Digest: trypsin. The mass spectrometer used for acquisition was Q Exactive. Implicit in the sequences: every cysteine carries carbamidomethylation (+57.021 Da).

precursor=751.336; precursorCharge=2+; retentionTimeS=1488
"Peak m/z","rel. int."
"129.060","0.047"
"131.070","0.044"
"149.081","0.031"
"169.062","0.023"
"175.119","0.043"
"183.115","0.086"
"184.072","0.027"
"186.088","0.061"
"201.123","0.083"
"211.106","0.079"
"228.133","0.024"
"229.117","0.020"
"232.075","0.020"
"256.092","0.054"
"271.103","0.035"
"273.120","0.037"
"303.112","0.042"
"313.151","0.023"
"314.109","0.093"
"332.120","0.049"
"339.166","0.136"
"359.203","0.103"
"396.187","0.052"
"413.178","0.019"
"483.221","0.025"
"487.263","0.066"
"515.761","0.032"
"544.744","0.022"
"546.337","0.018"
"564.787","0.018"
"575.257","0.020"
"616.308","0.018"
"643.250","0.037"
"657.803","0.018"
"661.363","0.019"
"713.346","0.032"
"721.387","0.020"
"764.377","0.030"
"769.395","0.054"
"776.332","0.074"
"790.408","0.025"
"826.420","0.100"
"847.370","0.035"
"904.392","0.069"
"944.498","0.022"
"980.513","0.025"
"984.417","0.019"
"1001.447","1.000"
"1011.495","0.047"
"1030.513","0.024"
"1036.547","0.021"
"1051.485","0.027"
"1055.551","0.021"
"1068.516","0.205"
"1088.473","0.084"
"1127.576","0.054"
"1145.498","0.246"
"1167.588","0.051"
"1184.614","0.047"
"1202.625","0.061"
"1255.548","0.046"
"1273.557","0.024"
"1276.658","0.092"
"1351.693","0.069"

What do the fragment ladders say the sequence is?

The precursor at m/z 751.336, charge 2+, has a neutral mass of 1500.657 Da.

Stepping through the y ions from the C-terminus, beginning from water plus a proton (19.018):
y1 175.119: +156.101 = R
y3 359.203: +184.084 = a gap consistent with P + S
y4 487.263: +128.060 = Q
y5 616.308: +129.045 = E
y6 776.332: +160.024 = C(+57.02)
y7 847.370: +71.038 = A
y8 904.392: +57.022 = G
y9 1001.447: +97.055 = P
y10 1088.473: +87.026 = S
y11 1145.498: +57.025 = G
y12 1273.557: +128.059 = Q
Final y -> MH+: 228.11 = a gap consistent with D + L/I, or E + V, or M + P

Result: [gap 228.11]QGSPGACEQ[gap 184.084]R, incomplete where a mass is shown.

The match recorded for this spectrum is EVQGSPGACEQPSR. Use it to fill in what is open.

The gap of 228.11 is EV, calculated 228.111.
The gap of 184.084 is PS, calculated 184.085.
The peptide's calculated mass is 1500.663 Da.

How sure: 99%
Interpreted peaks: y_1 175.119, y_3 359.203, y_4 487.263, y_5 616.308, y_6 776.332, y_7 847.370, y_8 904.392, y_9 1001.447, y_10 1088.473, y_10 2+ 544.744, y_11 1145.498, y_12 1273.557, b_2 229.117, y_9-NH3 984.417, y_12-H2O 1255.548, b_2-H2O 211.106, b_3-H2O 339.166, b_4-H2O 396.187, b_5-H2O 483.221, a_2 201.123, int(QG) 186.088, int(VQ) 228.133, int(AC) 232.075, int(QGS) 273.120, int(QPS) 313.151, int(PGACEQ) 643.250